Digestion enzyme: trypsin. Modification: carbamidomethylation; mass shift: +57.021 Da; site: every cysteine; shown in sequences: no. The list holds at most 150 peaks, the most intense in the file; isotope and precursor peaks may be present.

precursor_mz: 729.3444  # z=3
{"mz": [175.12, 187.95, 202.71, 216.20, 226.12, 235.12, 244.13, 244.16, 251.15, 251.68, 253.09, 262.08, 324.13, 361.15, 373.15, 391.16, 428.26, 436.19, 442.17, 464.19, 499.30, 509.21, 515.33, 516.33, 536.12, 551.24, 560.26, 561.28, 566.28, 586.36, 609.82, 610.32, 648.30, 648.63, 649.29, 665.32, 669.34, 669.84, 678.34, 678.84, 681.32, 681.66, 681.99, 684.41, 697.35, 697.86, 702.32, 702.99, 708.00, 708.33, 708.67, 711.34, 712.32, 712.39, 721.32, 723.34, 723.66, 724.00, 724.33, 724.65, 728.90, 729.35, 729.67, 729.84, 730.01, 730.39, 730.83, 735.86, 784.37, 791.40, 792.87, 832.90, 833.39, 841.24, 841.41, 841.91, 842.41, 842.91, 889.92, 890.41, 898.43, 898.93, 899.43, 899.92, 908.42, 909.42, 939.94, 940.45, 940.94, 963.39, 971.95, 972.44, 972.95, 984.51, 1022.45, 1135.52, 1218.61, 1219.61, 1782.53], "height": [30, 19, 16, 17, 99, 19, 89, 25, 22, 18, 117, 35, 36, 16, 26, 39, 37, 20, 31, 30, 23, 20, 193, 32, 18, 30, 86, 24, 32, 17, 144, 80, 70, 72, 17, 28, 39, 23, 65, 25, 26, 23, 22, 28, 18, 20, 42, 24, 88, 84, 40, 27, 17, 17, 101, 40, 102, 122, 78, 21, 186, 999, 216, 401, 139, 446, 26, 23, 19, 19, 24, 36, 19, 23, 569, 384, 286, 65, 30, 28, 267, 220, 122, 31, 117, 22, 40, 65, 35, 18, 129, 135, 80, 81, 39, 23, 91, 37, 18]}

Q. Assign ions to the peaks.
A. y1 +R 175.12; y4 +PVG 428.26; y5 +A 499.30; y7 +GK 684.41; y11 984.51; y12++ +H 561.28; y13 +P 1218.61; y13++ 609.82; y14++ +H 678.34; y15++ +D 735.86; y16++ +N 792.87; y17++ +P 841.41; y18++ +N 898.43; y19++ +M[+15.9949] 971.95; y19+++ 648.30; b3 +GSV 244.13; b4 +M[+15.9949] 391.16; y14-H2O++ 669.34; y16-NH3++ 784.37; y17-NH3++ 832.90; y18-NH3++ 889.92; y19-CH4SO++ 939.94; b3-H2O 226.12; b4-H2O 373.15; parent-CH4SO+++ 708.00; parent-H2O+++ 723.34; parent-NH3+++ 723.66; HP internal 235.12; DH internal 253.09; M[+15.9949]N internal 262.08; VM[+15.9949]N internal 361.15; PNDH internal 464.19; y13++ iso1 610.32; y19+++ iso1 648.63; y14-H2O++ iso1 669.84; parent-CH4SO+++ iso1 708.33; parent-CH4SO+++ iso2 708.67; parent-NH3+++ iso1 724.00; parent-NH3+++ iso2 724.33; y17++ iso1 841.91; y17++ iso2 842.41; y17++ iso3 842.91; y18++ iso1 898.93; y18++ iso2 899.43; y18++ iso3 899.92; y19-CH4SO++ iso1 940.45; y19-CH4SO++ iso2 940.94; y13 iso1 1219.61

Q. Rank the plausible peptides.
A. GSVM[+15.9949]NPNDHPHGGGEGKAPVGR (0.99)